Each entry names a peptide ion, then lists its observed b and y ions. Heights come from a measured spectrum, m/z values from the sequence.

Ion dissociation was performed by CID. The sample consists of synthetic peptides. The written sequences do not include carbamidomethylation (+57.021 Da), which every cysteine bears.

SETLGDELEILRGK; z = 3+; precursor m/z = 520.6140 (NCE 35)
672.380 -- 100 = y12++;
565.314 -- 27 = y10++;
621.856 -- 20 = y11++;
217.082 -- 12 = b2;
414.769 -- 4 = y7++;
318.130 -- 3 = b3;
479.290 -- 2 = y8++;
536.803 -- 2 = y9++;
431.214 -- 1 = b4

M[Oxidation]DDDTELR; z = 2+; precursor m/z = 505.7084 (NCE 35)
748.347 -- 100 = y6;
288.203 -- 93 = y2;
633.320 -- 54 = y5;
518.293 -- 46 = y4;
263.070 -- 39 = b2;
493.124 -- 39 = b4;
417.246 -- 36 = y3;
175.119 -- 29 = y1;
863.374 -- 29 = y7;
378.097 -- 25 = b3;
723.214 -- 18 = b6;
836.298 -- 18 = b7;
432.191 -- 11 = y7++;
594.171 -- 11 = b5;
374.677 -- 4 = y6++

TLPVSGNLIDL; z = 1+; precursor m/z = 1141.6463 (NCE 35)
927.515 -- 100 = y9;
895.525 -- 33 = b9;
1010.552 -- 30 = b10;
731.393 -- 10 = y7;
782.441 -- 8 = b8;
669.357 -- 2 = b7;
411.260 -- 1 = b4;
644.361 -- 1 = y6;
1040.599 -- 1 = y10

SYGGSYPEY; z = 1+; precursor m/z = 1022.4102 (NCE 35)
408.177 -- 100 = y3;
615.241 -- 31 = b6;
571.240 -- 22 = y4;
772.315 -- 21 = y7;
841.336 -- 18 = b8;
715.293 -- 3 = y6;
365.146 -- 2 = b4;
658.272 -- 2 = y5;
712.294 -- 2 = b7;
452.178 -- 1 = b5

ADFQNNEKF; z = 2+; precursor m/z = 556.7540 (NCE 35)
463.722 -- 100 = y7++;
651.310 -- 39 = y5;
819.327 -- 30 = b7;
947.422 -- 27 = b8;
779.368 -- 22 = y6;
294.181 -- 21 = y2;
926.437 -- 17 = y7;
474.215 -- 14 = b8++;
462.198 -- 12 = b4;
537.267 -- 12 = y4;
166.086 -- 11 = y1;
334.140 -- 10 = b3;
423.224 -- 9 = y3;
576.241 -- 9 = b5;
521.235 -- 7 = y8++;
690.284 -- 6 = b6;
187.071 -- 5 = b2;
390.188 -- 2 = y6++;
1041.464 -- 1 = y8

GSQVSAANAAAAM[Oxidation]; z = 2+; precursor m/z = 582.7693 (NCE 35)
564.245 -- 100 = y6;
793.351 -- 20 = y9;
635.282 -- 15 = y7;
601.294 -- 12 = b7;
372.188 -- 10 = b4;
857.411 -- 10 = b10;
530.257 -- 9 = b6;
379.165 -- 8 = y4;
450.202 -- 8 = y5;
999.485 -- 8 = b12;
308.127 -- 7 = y3;
706.319 -- 7 = y8;
786.374 -- 7 = b9;
715.337 -- 6 = b8;
928.448 -- 6 = b11;
237.090 -- 5 = y2;
459.220 -- 5 = b5;
273.119 -- 3 = b3;
892.419 -- 3 = y10

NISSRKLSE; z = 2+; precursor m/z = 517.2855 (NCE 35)
806.437 -- 100 = y7;
403.722 -- 43 = y7++;
460.264 -- 22 = y8++;
400.243 -- 21 = b7++;
799.478 -- 17 = b7;
228.134 -- 14 = b2;
235.092 -- 13 = y2;
686.394 -- 13 = b6;
719.405 -- 13 = y6;
443.759 -- 10 = b8++;
315.166 -- 4 = b3;
348.177 -- 4 = y3;
476.271 -- 4 = y4;
558.299 -- 3 = b5;
632.373 -- 3 = y5;
886.510 -- 1 = b8

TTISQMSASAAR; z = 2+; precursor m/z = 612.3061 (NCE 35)
908.425 -- 100 = y9;
562.294 -- 83 = y6;
693.335 -- 75 = y7;
511.258 -- 42 = y10++;
404.225 -- 41 = y4;
821.393 -- 41 = y8;
1021.510 -- 34 = y10;
475.262 -- 28 = y5;
662.318 -- 18 = b6;
317.193 -- 16 = y3;
531.277 -- 12 = b5;
820.387 -- 11 = b8;
246.156 -- 10 = y2;
907.419 -- 9 = b9;
403.219 -- 8 = b4;
749.350 -- 7 = b7;
203.103 -- 5 = b2;
1049.493 -- 5 = b11;
316.187 -- 4 = b3;
411.200 -- 4 = y8++;
978.456 -- 4 = b10;
175.119 -- 3 = y1;
454.716 -- 2 = y9++

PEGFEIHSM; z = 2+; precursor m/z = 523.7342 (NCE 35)
820.366 -- 100 = y7;
449.209 -- 79 = b8++;
405.693 -- 56 = b7++;
374.149 -- 49 = y3;
227.103 -- 43 = b2;
487.233 -- 36 = y4;
810.378 -- 36 = b7;
673.319 -- 31 = b6;
560.235 -- 28 = b5;
431.193 -- 26 = b4;
237.090 -- 19 = y2;
949.408 -- 19 = y8;
616.276 -- 15 = y5;
284.124 -- 11 = b3;
763.344 -- 8 = y6;
897.410 -- 4 = b8;
244.120 -- 3 = y4++;
410.687 -- 3 = y7++;
475.208 -- 3 = y8++;
150.058 -- 2 = y1;
382.176 -- 1 = y6++

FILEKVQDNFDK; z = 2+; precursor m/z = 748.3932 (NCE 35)
523.251 -- 100 = y4;
973.535 -- 98 = b8;
865.405 -- 76 = y7;
618.317 -- 70 = y10++;
730.450 -- 67 = b6;
993.500 -- 39 = y8;
766.337 -- 32 = y6;
1122.543 -- 31 = y9;
1235.627 -- 26 = y10;
1349.674 -- 24 = b11;
638.278 -- 21 = y5;
261.160 -- 18 = b2;
858.508 -- 16 = b7;
675.340 -- 14 = b11++;
497.254 -- 13 = y8++;
503.286 -- 13 = b4;
262.140 -- 11 = y2;
561.775 -- 11 = y9++;
631.381 -- 11 = b5;
617.827 -- 10 = b10++;
674.859 -- 10 = y11++;
374.244 -- 9 = b3;
409.208 -- 7 = y3;
1234.647 -- 7 = b10;
1087.578 -- 6 = b9;
1348.711 -- 5 = y11;
544.293 -- 3 = b9++;
429.758 -- 2 = b7++;
487.271 -- 2 = b8++;
365.729 -- 1 = b6++

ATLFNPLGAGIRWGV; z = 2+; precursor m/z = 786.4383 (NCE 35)
1025.589 -- 100 = y10;
687.394 -- 59 = y6;
517.288 -- 48 = y4;
815.452 -- 40 = y8;
1139.632 -- 37 = y11;
1211.690 -- 25 = b12;
1055.588 -- 21 = b11;
700.396 -- 19 = y13++;
758.431 -- 19 = y7;
727.899 -- 17 = b14++;
885.483 -- 17 = b9;
699.388 -- 16 = b13++;
547.287 -- 14 = b5;
644.340 -- 14 = b6;
361.187 -- 9 = y3;
630.372 -- 9 = y5;
757.424 -- 9 = b7;
513.298 -- 8 = y10++;
1286.700 -- 8 = y12;
570.320 -- 6 = y11++;
928.536 -- 6 = y9;
433.245 -- 5 = b4;
606.348 -- 5 = b12++;
814.446 -- 4 = b8;
942.504 -- 4 = b10;
286.176 -- 2 = b3;
750.920 -- 2 = y14++;
1399.784 -- 1 = y13

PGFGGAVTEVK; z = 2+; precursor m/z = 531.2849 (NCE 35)
760.420 -- 100 = y8;
816.389 -- 72 = b9;
907.488 -- 72 = y9;
964.510 -- 64 = y10;
246.181 -- 42 = y2;
703.398 -- 42 = y7;
476.271 -- 26 = y4;
915.457 -- 25 = b10;
302.150 -- 23 = b3;
575.340 -- 22 = y5;
586.298 -- 20 = b7;
487.230 -- 16 = b6;
359.171 -- 13 = b4;
646.377 -- 13 = y6;
155.081 -- 11 = b2;
454.248 -- 8 = y9++;
687.346 -- 5 = b8;
375.224 -- 4 = y3;
416.193 -- 4 = b5